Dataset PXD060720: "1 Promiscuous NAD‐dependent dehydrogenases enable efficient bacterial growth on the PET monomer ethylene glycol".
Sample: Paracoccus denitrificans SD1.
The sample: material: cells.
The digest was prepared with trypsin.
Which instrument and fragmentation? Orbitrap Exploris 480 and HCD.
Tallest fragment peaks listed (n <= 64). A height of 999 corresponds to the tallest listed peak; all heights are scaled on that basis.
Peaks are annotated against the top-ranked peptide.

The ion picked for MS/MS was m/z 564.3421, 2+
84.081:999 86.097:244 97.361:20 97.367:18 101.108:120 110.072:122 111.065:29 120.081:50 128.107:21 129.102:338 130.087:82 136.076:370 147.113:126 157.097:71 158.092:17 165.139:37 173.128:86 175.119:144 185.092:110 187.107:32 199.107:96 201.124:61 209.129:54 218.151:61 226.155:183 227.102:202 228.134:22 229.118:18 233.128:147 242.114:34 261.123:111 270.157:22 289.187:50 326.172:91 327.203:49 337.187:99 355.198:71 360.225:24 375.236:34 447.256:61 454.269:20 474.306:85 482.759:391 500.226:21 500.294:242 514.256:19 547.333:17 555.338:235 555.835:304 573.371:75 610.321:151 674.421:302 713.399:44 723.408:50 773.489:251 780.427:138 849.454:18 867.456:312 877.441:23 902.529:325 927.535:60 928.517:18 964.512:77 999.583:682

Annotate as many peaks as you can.
84.081 is imm K-NH3 | 86.097 is imm L/I | 101.108 is a1 | 158.092 is y1-NH3 | 173.128 is int(VT-CO) | 175.119 is y1 | 199.107 is int(PE-CO) | 201.124 is int(VT) | 209.129 is b2-NH3 | 226.155 is b2 | 227.102 is int(PE) | 229.118 is int(EV) | 326.172 is int(PEV) | 327.203 is a3 | 337.187 is b3-H2O | 355.198 is b3 | 375.236 is y3 | 454.269 is b4 | 474.306 is y4 | 500.294 is y9 2+ | 555.338 is parent-H2O 2+ | 555.835 is parent-NH3 2+ | 573.371 is y5 | 674.421 is y6 | 773.489 is y7 | 902.529 is y8 | 999.583 is y9

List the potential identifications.
KPEVTVVISR (firm)
Another precursor seems to contribute: YPSGIYSAAAK, charge 2, m/z 564.29; its peaks: 147.113 is y1 | 218.151 is y2 | 261.123 is b2 | 289.187 is y3 | 360.225 is y4 | 447.256 is y5 | 610.321 is y6 | 723.408 is y7 | 780.427 is y8 | 867.456 is y9 | 964.512 is y10